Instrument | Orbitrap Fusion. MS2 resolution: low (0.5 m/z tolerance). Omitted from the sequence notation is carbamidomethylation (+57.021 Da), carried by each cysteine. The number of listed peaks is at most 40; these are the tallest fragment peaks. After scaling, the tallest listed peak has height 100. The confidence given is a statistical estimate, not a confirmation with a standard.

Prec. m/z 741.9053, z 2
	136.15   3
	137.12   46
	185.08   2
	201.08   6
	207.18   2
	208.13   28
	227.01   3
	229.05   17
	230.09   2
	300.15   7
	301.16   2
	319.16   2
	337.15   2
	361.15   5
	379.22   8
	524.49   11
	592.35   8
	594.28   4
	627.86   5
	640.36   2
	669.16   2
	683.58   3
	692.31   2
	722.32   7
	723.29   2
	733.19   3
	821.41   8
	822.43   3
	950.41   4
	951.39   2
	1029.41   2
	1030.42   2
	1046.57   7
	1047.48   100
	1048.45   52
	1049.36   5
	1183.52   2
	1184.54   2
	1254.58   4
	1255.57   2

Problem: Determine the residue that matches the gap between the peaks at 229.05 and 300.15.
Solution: A difference of 71.10 is observed; it matches alanine (A), residue mass 71.04.

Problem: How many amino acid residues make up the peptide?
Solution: The peptide is 13 residues long.

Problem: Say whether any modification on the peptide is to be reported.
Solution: Yes, specifically a heavy SILAC label on K4 and a heavy SILAC label on R13.

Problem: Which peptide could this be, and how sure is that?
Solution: {"VEAK[Label:13C(6)15N(2)]PEVQSQPPR[Label:13C(6)15N(4)]": 0.99}

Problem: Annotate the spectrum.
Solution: 185.08: y1, 201.08: a2, 229.05: b2, 300.15: b3, 361.15: y3-H2O, 379.22: y3, 524.49: y9(2+), 594.28: y5, 627.86: y11(2+), 692.31: y12(2+), 722.32: y6, 723.29: y6 13C, 821.41: y7, 822.43: y7 13C, 950.41: y8, 951.39: y8 13C, 1029.41: y9-H2O, 1047.48: y9, 1048.45: y9 13C, 1254.58: y11, 1255.57: y11 13C

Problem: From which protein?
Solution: Ras GTPase-activating protein-binding protein 2 (G3BP2, Q9UN86), residues 278 to 290.

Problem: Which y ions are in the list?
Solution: y1, y3, y5, y6, y7, y8, y9, y11 and y12.

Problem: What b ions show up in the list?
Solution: b2 and b3.